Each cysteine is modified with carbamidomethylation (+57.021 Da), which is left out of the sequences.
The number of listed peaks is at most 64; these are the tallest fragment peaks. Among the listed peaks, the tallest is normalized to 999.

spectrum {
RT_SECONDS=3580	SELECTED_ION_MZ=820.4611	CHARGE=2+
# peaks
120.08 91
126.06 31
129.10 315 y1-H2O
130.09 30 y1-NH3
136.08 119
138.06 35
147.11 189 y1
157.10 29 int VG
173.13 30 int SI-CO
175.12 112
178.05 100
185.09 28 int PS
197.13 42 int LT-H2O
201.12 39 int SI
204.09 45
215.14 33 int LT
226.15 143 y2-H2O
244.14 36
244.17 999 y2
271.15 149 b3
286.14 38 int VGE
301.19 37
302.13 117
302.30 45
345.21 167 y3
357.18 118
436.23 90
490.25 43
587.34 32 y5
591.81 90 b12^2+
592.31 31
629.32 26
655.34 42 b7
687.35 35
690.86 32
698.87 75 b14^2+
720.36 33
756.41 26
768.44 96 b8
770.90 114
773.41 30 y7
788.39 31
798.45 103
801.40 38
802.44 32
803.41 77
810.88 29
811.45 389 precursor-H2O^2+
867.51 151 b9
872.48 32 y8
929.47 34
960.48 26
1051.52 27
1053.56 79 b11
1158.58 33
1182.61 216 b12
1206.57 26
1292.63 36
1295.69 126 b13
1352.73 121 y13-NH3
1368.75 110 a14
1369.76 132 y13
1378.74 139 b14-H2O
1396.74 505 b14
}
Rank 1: GGRPSSIIVGEELTPK [90%]
Modified residues: none
Elemental formula: C71H122N20O24
Monoisotopic mass: 1638.8941 Da
Precursor error: +8.3 ppm
Intensity explained: 72%
Cleavages seen: 9 of 15
Measured neutral mass: 1638.908 Da
Order not fixed by the main ion series: G1-R3, P4-I7, G10-E11

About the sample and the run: Digest: trypsin.